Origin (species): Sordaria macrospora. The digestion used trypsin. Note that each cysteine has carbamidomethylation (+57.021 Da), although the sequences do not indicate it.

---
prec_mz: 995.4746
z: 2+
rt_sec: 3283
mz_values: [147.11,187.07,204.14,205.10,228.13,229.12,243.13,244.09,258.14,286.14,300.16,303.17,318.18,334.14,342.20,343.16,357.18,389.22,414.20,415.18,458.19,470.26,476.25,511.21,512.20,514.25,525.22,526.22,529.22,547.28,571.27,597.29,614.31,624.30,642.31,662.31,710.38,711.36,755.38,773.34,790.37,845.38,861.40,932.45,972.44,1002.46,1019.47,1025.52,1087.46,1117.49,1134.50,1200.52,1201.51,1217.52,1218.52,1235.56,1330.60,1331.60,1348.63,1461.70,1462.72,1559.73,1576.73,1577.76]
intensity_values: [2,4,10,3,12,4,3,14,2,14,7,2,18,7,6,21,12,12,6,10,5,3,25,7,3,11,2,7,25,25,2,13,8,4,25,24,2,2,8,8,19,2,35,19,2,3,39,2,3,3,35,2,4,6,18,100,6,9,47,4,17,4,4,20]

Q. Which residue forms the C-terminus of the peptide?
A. Lysine, written K.

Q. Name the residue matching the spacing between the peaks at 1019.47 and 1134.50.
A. It works out to 115.03, which fits aspartate (D) (residue mass 115.03).

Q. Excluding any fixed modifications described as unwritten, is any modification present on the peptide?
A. Negative.

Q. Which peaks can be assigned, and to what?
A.
147.11  y1
204.14  y2
318.18  y3
389.22  y4
476.25  y5
547.28  y6
662.31  y7
790.37  y8
861.40  y9
932.45  y10
1019.47  y11
1134.50  y12
1235.56  y13
1348.63  y14
1461.70  y15
1576.73  y16
187.07  b2
286.14  b3
414.20  b4
529.22  b5
642.31  b6
773.34  y8-NH3
1002.46  y11-NH3
1117.49  y12-NH3
1218.52  y13-NH3
1331.60  y14-NH3
1559.73  y16-NH3
511.21  b5-H2O
512.20  b5-NH3
624.30  b6-H2O
258.14  a3
614.31  a6
228.13  int VQ
229.12  int DL
244.09  int QD
342.20  int DLL
343.16  int DVQ
357.18  int QDL
458.19  int DVQD
470.26  int QDLL

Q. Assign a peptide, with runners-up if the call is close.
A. ADVQDLLTDSAAQDASANGK
Match confidence: 0.99

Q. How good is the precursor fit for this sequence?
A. The theoretical value, m/z 995.4716, yields a relative error of +3.0 ppm.